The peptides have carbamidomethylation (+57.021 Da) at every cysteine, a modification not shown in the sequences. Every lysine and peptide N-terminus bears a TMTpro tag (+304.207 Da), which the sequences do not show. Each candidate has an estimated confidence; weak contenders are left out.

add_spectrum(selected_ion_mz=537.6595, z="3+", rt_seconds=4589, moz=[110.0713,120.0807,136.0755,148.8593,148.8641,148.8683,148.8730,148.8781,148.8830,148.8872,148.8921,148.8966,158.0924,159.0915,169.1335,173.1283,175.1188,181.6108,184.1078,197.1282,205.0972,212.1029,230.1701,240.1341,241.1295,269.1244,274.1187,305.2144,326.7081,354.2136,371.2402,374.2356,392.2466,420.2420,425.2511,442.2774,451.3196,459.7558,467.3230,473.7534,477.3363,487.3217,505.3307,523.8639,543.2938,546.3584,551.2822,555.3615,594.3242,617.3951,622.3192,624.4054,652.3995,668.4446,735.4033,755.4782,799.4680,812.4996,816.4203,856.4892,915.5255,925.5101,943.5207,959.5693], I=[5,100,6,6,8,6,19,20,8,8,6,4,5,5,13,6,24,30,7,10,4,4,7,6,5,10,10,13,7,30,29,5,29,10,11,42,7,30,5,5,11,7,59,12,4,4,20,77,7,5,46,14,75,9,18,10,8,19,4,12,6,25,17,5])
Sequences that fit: {"SLFFGSILAPVR": "99%"}
Error: +3.1 ppm
Explained intensity: 64%
Backbone bonds with an ion: 10 of 11
Observed mass: 1609.957 Da
Order not fixed by the main ion series: P10-V11
Explained peaks:
m/z 120.0807: immonium F
m/z 158.0924: y1-NH3
m/z 169.1335: int. PV-CO
m/z 175.1188: y1
m/z 197.1282: int. PV
m/z 205.0972: int. FG
m/z 305.2144: intact tag
m/z 354.2136: y3-NH3
m/z 371.2402: y3
m/z 392.2466: b1
m/z 425.2511: y4-NH3
m/z 442.2774: y4
m/z 477.3363: a2
m/z 487.3217: b2-H2O
m/z 505.3307: b2
m/z 555.3615: y5
m/z 624.4054: a3
m/z 652.3995: b3
m/z 668.4446: y6
m/z 755.4782: y7
m/z 799.4680: b4
m/z 812.4996: y8
m/z 856.4892: b5
m/z 915.5255: a6
m/z 925.5101: b6-H2O
m/z 943.5207: b6
m/z 959.5693: y9

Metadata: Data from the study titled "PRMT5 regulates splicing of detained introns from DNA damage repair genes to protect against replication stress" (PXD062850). In terms of species, the sample is from Homo sapiens. Digested with trypsin. Precursors were fragmented using HCD; instrument: Orbitrap Eclipse.